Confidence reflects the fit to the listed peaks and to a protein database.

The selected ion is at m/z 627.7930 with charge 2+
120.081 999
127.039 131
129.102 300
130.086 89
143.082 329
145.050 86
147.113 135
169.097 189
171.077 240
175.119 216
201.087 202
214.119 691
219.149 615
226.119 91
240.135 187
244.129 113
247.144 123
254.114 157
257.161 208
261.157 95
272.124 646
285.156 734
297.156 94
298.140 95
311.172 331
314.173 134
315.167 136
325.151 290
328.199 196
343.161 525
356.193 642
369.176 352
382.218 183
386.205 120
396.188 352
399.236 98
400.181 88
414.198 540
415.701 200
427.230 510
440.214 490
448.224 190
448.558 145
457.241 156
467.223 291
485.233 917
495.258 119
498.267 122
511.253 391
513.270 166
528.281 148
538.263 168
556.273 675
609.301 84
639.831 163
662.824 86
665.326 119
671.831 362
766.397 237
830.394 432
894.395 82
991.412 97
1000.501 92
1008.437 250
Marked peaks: 120.08 -> imm(F), 129.10 -> y1-H2O, 130.09 -> y1-NH3, 147.11 -> y1, 219.15 -> a2, 244.13 -> y2-NH3, 247.14 -> b2, 261.16 -> y2, 665.33 -> y5, 894.40 -> y7, 991.41 -> y8-NH3, 1008.44 -> y8
Best match: FVNNDFQENK [99%]
Mods: none
Molecular formula: C55H79N15O19
Precursor mass error: +3.0 ppm
Matched intensity: 17%

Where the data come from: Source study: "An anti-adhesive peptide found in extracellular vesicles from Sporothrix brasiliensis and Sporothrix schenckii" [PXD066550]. Source species: Sporothrix sp. The digesting enzyme was trypsin. Run on Orbitrap Exploris 480, fragmented with HCD.